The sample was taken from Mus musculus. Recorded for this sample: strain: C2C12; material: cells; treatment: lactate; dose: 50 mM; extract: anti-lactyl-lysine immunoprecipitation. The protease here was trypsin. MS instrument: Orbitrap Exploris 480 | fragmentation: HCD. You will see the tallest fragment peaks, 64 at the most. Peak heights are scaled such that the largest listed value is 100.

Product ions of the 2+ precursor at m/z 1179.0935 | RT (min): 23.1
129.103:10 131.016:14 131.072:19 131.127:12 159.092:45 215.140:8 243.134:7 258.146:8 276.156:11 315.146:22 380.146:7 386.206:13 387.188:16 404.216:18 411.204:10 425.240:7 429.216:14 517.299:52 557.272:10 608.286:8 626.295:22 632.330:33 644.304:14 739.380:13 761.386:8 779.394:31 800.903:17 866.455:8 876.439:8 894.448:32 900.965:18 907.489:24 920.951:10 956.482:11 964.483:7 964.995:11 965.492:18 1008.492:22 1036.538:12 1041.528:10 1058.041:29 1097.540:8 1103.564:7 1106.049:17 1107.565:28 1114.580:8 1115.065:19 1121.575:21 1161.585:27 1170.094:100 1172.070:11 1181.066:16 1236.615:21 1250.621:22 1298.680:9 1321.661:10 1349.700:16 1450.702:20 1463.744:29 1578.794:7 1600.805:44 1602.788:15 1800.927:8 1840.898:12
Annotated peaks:
276.156: y2
404.216: y3
517.299: y4
632.330: y5
779.394: y6
907.489: y7
1036.538: y8
1107.565: y9
1236.615: y10
1349.700: y11
1463.744: y12
1600.805: y13
800.903: y13 2+
1800.927: y15
900.965: y15 2+
964.995: y16 2+
1058.041: y17 2+
1114.580: y18 2+
243.134: b2
429.216: b3
557.272: b4
644.304: b5
894.448: b7
1008.492: b8
1121.575: b9
1250.621: b10
1321.661: b11
1450.702: b12
1578.794: b13
1840.898: b15
920.951: b15 2+
1041.528: b17 2+
1106.049: b18 2+
129.103: y1-H2O
258.146: y2-H2O
386.206: y3-H2O
387.188: y3-NH3
761.386: y6-H2O
956.482: y16-NH3 2+
411.204: b3-H2O
626.295: b5-H2O
739.380: b6-H2O
876.439: b7-H2O
1103.564: b9-H2O
1097.540: b18-NH3 2+
215.140: a2
866.455: a7
1170.094: parent-H2O 2+
315.146: int WQ
159.092: Imm-W
965.492: y16 2+ isotope
Possible sequences: {"ELWQSIHNLEAEKFDLQEK": 0.99}
Modifications: none; Elemental formula: C106H161N27O34; Precursor mass error: +1.1 ppm; Share of listed intensity explained: 85%; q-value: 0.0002; Source protein: Troponin T, cardiac muscle (Tnnt2, P50752); Location: 248-266; Precursor neutral mass: 2356.172 Da; Order taken from the database: none